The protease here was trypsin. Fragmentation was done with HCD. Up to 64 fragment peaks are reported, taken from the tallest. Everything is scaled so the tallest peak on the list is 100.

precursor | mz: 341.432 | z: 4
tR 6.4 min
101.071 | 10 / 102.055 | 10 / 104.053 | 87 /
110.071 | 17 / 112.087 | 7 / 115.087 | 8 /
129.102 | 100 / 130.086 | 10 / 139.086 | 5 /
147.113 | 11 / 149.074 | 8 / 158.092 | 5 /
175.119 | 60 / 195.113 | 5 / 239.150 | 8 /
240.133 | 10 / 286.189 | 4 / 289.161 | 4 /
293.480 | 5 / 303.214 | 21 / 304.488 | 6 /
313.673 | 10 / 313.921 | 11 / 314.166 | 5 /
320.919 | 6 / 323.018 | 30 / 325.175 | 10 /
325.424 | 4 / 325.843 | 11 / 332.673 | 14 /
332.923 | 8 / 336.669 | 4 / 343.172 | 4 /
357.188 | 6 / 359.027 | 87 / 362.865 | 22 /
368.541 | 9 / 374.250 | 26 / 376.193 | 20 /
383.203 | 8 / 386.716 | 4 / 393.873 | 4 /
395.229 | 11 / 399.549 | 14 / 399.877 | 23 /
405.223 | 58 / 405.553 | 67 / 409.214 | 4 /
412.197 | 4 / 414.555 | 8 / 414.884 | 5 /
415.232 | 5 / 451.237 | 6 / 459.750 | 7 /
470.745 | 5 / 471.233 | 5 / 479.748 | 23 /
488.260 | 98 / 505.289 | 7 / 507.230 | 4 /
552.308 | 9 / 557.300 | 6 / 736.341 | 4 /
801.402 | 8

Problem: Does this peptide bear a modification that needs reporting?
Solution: Nope.

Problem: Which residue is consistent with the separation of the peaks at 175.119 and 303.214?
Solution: The distance between the peaks is 128.095, which fits the residue mass of lysine (K), 128.095.

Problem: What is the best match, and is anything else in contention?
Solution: MQKGERQMAKR
Assignment confidence: near certain

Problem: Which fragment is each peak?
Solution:
mz,ion
101.071,Q immonium
102.055,E immonium
104.053,M immonium
112.087,R-NH3 immonium
158.092,y1-NH3
175.119,y1
286.189,y2-NH3
303.214,y2
325.843,y8(3+)
343.172,GER internal
368.541,y9(3+)
374.250,y3
386.716,y6-NH3(2+)
395.229,y6(2+)
451.237,y7-NH3(2+)
459.750,y7(2+)
471.233,GERQ internal
479.748,y8-NH3(2+)
488.260,y8(2+)
505.289,y4
552.308,y9(2+)